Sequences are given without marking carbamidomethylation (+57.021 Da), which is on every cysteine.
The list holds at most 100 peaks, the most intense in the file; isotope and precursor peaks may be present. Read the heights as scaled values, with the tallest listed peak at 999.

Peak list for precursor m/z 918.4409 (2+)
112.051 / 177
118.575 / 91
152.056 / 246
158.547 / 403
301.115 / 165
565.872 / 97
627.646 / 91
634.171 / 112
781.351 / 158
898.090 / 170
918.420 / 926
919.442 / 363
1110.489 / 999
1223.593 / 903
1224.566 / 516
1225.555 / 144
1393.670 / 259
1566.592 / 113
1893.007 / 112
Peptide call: GQDAAGIITIDANNCFR
ID confidence: highly likely
Not ruled out: none
Elemental formula: C76H122N24O27S | Theoretical neutral mass: 1834.8632 Da | Backbone bonds with an ion: 5 of 16 | Source protein: Amidophosphoribosyltransferase (purF, P0AG16) | Residues: 28-44 | Neutral mass: 1834.867 Da | Order not shown by the fragments: G1-D3, G6-I7, T9-D11, A12-R17
Marked peaks:
| m/z | ion |
|---|---|
| 301.115 | b3 |
| 781.351 | y6 |
| 1110.489 | y9 |
| 1223.593 | y10 |
| 1393.670 | y12 |

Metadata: Sample origin: Escherichia coli. Experimental condition: strain: chi1488 (minicell-producing); material: minicells (cell poles); extract: anti-GFP pull-down of MS2-GFP-bound RNA, on-bead tryptic digest. Protein cleavage by trypsin. Mass spectrometer used: Q Exactive Plus. Fragments with a clear isotope pattern were recalculated as singly charged ions.